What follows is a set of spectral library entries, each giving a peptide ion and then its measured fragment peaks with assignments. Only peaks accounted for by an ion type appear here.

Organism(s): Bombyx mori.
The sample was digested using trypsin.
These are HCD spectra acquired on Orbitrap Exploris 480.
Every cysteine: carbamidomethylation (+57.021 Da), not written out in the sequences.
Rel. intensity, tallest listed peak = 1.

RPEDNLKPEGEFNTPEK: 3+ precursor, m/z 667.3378
199.108|0.327 int(TP)
227.103|0.312 int(PE)
373.209|0.462 y3
413.171|0.110 int(PEGE)
418.717|0.109 b7-NH3++
474.261|0.097 y4
475.759|0.103 b8++
498.231|0.288 b4
525.745|0.091 y9++
574.268|0.522 y10++
612.275|0.671 b5
697.365|0.856 a6
725.360|0.900 b6
735.368|0.145 y6
836.420|0.223 b7-NH3
853.452|0.959 b7
903.436|0.089 y8-H2O
921.435|0.414 y8
1050.480|0.263 y9
1129.514|0.118 y10-H2O
1147.530|1.000 y10
Posterior probability: 90%

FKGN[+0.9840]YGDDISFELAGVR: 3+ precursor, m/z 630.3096
158.093|0.109 y1-NH3
173.056|0.049 int(GN[+0.9840])
173.129|0.058 int(IS-CO)
175.119|0.470 y1
183.114|0.059 int(IS-H2O)
185.129|0.046 int(LA)
201.124|0.167 int(IS)
207.113|0.471 int(SF-CO)
215.140|0.073 int(EL-CO)
228.135|0.116 int(AGV)
235.108|0.156 int(SF)
243.135|0.063 int(EL)
249.124|0.140 int(FE-CO)
274.188|0.048 y2
276.172|0.129 b2
277.119|0.194 int(FE)
288.083|0.077 int(GDD)
314.183|0.079 y3-NH3
331.209|0.517 y3
336.120|0.057 int(GN[+0.9840]Y)
364.150|0.119 int(SFE)
385.219|0.102 y4-NH3
402.247|0.831 y4
448.220|0.159 b4
449.686|0.046 b8++
451.150|0.057 int(N[+0.9840]YGD)
515.332|0.961 y5
611.284|0.066 b5
626.369|0.100 y6-H2O
644.375|0.933 y6
783.329|0.098 b7
791.443|0.654 y7
860.469|0.101 y8-H2O
878.476|1.000 y8
898.359|0.569 b8
1011.449|0.111 b9
1080.462|0.111 b10-H2O
1098.484|0.094 b10
1374.595|0.046 b12
Posterior probability: 98%